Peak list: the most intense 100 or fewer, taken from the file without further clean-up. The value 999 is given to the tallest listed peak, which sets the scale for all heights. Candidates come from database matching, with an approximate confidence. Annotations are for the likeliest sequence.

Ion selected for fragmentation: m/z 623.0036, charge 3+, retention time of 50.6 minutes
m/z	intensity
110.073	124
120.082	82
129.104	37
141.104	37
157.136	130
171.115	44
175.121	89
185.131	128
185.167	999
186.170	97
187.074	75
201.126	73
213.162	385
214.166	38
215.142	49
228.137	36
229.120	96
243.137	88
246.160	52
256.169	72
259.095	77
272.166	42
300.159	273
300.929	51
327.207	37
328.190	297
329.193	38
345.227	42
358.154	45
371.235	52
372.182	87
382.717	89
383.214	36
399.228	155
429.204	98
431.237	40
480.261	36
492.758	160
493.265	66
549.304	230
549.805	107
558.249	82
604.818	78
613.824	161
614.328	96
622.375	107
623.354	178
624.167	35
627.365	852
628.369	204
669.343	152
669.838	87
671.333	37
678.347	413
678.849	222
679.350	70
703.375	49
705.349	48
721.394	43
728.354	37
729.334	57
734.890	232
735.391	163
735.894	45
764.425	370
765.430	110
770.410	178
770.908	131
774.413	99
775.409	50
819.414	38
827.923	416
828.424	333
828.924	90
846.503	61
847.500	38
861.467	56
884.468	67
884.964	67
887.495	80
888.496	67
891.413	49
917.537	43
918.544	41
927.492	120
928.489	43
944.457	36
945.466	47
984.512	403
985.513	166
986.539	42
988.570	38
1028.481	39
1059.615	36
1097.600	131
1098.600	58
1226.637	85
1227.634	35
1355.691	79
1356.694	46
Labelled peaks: y1 175.12, y2 246.16, y3 345.23, y6 627.37, y7 764.43, y7++ 382.72, y8 927.49, y9 984.51, y9++ 492.76, y10 1097.60, y10++ 549.30, y11 1226.64, y11++ 613.82, y12 1355.69, y12++ 678.35, y13++ 734.89, y14++ 770.41, y15++ 827.92, y16++ 884.47, b2 213.16, b3 328.19, b4 399.23, b12++ 669.34, y11-H2O++ 604.82, y15-NH3++ 819.41, a2 185.17, a4 371.24, internal LG 171.12, internal DA 187.07, internal LD-CO 201.13, internal IE-CO 215.14, internal LD 229.12, internal IE 243.14, internal EE 259.10, internal LDA 300.16, internal GYH 358.15, internal IEE 372.18, internal DAIE 429.20, immonium H 110.07, a2 isotope 186.17, b2 isotope 214.17, b3 isotope 329.19, y10++ isotope 549.81, y11++ isotope 614.33, y6 isotope 628.37, y12++ isotope 678.85, y12++ 2nd isotope 679.35, y13++ isotope 735.39, y13++ 2nd isotope 735.89, y7 isotope 765.43, y14++ isotope 770.91, y15++ isotope 828.42, y15++ 2nd isotope 828.92, y16++ isotope 884.96, y8 isotope 928.49, y9 isotope 985.51, y10 isotope 1098.60, y11 isotope 1227.63, y12 isotope 1356.69
Putative peptide: VLDAIEELGYHPNAVAR (99%)
Mods: none | Backbone bonds with an ion: 15 of 16 | Neutral mass: 1865.989 Da
Looks chimeric with: ALAAAGLEVTSIK, charge 2, m/z 622.37; its peaks: b2 185.13, b3 256.17, b4 327.21, y8 846.50, y9 917.54, y11 1059.62

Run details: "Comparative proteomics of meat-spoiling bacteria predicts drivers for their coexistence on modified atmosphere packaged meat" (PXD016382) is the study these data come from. The sample: material: bacterial cells; medium: meat simulation medium; time: exponential growth phase. Digested with trypsin. Instrument = Q Exactive HF-X; fragmentation = HCD.